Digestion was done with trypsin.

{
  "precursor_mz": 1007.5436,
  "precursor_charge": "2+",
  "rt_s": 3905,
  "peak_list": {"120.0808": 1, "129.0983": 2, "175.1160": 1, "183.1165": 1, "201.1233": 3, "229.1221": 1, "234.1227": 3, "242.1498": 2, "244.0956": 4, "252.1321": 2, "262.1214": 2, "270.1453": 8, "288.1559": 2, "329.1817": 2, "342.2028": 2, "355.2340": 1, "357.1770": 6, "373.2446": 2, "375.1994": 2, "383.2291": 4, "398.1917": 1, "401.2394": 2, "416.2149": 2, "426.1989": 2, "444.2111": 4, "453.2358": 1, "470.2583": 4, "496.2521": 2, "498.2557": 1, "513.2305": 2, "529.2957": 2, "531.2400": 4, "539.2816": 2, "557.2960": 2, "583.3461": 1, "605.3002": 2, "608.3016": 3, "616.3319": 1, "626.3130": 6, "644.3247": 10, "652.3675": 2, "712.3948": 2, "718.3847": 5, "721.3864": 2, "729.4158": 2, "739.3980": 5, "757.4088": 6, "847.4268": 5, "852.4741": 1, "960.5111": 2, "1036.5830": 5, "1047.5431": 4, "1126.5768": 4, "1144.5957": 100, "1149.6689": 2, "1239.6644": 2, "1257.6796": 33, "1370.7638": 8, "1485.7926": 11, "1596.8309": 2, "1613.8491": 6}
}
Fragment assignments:
mz,ion
605.30,y5+
718.38,y6+ +L
847.43,y7+ +E
960.51,y8+ +L
1047.54,y9+ +S
1144.60,y10+ +P
1257.68,y11+ +L
1370.76,y12+ +I
1485.79,y13+ +D
1613.85,y14+ +Q
201.12,b2+ +IS
288.16,b3+ +S
401.24,b4+ +I
529.30,b5+ +Q
644.32,b6+ +D
757.41,b7+ +I
1126.58,y10-H2O+
1239.66,y11-H2O+
1596.83,y14-NH3+
270.15,b3-H2O+
383.23,b4-H2O+
626.31,b6-H2O+
739.40,b7-H2O+
373.24,a4+
616.33,a6+
729.42,a7+
242.15,int IQ
329.18,int SIQ
342.20,int DIL
357.18,int IQD
416.21,int SSIQ
444.21,int SIQD
470.26,int IQDI
Candidates:
1. ISSIQDILPSLELSNQTR | very high, 99%
Modifications: none
Elemental formula: C86H148N24O31
Calculated mass: 2013.0742 Da
Explained intensity: 82%
Bonds covered: 12 of 17
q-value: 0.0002
Precursor neutral mass: 2013.073 Da
Order not fixed by the main ion series: I1-S2, S14-R18